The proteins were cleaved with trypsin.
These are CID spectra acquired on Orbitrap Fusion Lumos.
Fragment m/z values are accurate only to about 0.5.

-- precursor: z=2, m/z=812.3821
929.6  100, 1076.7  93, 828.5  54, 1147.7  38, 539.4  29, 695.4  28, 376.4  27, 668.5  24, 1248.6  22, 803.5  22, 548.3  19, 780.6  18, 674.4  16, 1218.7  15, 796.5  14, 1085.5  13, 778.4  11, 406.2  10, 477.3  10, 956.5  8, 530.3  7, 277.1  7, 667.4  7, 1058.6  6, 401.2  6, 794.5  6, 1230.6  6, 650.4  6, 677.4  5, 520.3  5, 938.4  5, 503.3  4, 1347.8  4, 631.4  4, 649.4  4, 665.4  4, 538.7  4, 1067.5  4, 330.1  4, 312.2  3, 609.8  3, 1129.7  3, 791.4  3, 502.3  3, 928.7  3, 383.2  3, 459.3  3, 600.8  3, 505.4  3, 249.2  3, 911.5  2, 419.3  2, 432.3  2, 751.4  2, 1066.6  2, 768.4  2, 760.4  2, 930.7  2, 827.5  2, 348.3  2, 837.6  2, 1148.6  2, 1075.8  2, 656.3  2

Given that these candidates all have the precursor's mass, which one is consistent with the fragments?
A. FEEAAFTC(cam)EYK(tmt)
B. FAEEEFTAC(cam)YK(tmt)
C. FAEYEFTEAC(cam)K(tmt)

Pick A, FEEAAFTC(cam)EYK(tmt). Tally of matched b and y ions: 21 for A, 7 for B and 5 for C.

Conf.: 0.99
Identified fragments: {"249.2": "a2", "277.1": "b2", "376.4": "y1", "406.2": "b3", "459.3": "b4-H2O", "477.3": "b4", "520.3": "a5", "530.3": "b5-H2O", "539.4": "y2", "548.3": "b5", "609.8": "y8 2+", "665.4": "y9-H2O 2+", "667.4": "a6", "668.5": "y3", "674.4": "y9 2+", "677.4": "b6-H2O", "695.4": "b6", "778.4": "b7-H2O", "796.5": "b7", "803.5": "p-H2O 2+", "828.5": "y4", "911.5": "y5-H2O", "929.6": "y5", "930.7": "y5 iso1", "938.4": "b8-H2O", "956.5": "b8", "1058.6": "y6-H2O", "1067.5": "b9-H2O", "1076.7": "y6", "1085.5": "b9", "1129.7": "y7-H2O", "1147.7": "y7", "1148.6": "y7 iso1", "1218.7": "y8", "1230.6": "b10-H2O", "1248.6": "b10", "1347.8": "y9"}